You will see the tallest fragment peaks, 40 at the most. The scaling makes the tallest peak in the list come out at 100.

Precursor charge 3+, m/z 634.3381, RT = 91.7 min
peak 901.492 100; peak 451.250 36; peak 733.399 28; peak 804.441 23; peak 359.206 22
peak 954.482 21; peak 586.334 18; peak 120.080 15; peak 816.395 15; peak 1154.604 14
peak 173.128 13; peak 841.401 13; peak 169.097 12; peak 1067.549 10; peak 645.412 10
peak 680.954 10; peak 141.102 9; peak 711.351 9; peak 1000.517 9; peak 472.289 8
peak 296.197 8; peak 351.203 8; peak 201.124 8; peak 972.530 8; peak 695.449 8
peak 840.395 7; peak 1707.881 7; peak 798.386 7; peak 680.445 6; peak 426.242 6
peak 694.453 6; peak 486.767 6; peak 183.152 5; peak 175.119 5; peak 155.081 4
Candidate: ISFGAEGPGLAPAFNIPSR
How sure: low
Alternatives: LSFGAEGPGLAPAFNIPSR (low)
Measured neutral mass: 1899.992 Da
Peaks accounted for (best match): 175.119 [y1]; 359.206 [y3]; 472.289 [y4]; 586.334 [y5]; 733.399 [y6]; 804.441 [y7]; 901.492 [y8]; 451.250 [y8++]; 972.530 [y9]; 486.767 [y9++]; 201.124 [b2]; 816.395 [b9]; 1000.517 [b11]; 798.386 [b9-H2O]; 173.128 [a2]; 141.102 [int AP-CO]; 155.081 [int GP]; 169.097 [int AP]; 120.080 [imm(F)]

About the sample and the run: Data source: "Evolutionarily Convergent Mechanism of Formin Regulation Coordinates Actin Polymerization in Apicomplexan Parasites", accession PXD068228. Origin (species): Toxoplasma gondii ME49. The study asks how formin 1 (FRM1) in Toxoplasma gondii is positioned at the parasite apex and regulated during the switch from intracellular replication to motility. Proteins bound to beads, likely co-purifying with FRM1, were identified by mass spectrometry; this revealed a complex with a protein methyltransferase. Recorded for this sample: strain: ME49; extract: in-gel tryptic digest. The enzyme used for digestion was trypsin. Instrument = Orbitrap Eclipse.